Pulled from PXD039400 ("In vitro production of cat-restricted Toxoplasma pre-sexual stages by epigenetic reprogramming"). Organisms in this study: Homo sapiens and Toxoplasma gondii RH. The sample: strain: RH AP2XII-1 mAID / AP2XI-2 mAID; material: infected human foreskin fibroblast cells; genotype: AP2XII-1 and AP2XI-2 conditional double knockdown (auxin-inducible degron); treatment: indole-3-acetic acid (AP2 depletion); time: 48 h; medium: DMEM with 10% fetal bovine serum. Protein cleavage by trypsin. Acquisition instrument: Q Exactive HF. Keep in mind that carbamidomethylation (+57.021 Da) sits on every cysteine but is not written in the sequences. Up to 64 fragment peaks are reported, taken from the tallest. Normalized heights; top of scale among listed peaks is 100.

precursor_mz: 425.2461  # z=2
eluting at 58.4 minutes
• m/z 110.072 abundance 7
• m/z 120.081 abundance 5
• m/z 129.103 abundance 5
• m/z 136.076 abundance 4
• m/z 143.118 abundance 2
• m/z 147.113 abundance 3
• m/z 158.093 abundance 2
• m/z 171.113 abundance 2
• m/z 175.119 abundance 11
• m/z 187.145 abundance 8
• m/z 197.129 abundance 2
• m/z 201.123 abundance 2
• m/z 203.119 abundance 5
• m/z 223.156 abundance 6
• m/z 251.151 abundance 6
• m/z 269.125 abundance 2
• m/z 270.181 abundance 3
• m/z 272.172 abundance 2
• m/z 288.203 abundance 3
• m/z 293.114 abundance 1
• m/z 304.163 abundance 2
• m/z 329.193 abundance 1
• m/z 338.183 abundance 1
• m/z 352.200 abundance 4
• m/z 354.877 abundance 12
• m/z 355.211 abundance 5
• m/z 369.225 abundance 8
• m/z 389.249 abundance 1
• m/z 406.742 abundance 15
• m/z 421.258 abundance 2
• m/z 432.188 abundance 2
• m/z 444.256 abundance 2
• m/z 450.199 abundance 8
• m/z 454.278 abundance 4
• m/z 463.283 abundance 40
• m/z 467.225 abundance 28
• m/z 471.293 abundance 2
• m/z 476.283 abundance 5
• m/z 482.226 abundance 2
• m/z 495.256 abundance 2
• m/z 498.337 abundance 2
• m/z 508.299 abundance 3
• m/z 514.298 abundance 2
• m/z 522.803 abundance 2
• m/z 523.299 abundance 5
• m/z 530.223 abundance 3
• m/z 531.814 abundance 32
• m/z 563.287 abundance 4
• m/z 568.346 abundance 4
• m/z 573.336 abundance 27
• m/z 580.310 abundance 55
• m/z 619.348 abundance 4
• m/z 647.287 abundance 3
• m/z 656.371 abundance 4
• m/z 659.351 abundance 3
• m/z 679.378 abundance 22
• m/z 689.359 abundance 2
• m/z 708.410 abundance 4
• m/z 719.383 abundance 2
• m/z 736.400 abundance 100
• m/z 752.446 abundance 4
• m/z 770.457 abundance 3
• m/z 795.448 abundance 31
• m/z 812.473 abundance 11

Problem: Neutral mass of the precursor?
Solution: Computed: 848.478 Da. Method: (m/z − 1.00728) × 2.

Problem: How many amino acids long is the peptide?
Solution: 7 amino acid residues.

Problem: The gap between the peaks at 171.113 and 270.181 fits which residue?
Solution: The gap is 99.068, which matches valine (V), residue mass 99.068.

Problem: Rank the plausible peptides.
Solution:
1. LGVIYER	0.99

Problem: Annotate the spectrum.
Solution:
136.076	immonium Y
143.118	a2+
158.093	y1-NH3+
171.113	b2+
175.119	y1+
270.181	b3+
293.114	int. YE
304.163	y2+
450.199	y3-NH3+
467.225	y3+
563.287	y4-NH3+
580.310	y4+
679.378	y5+
736.400	y6+

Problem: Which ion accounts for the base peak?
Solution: At m/z 736.400 the ion is y6+, which denotes the last 6 residues (GVIYER), charge 1+.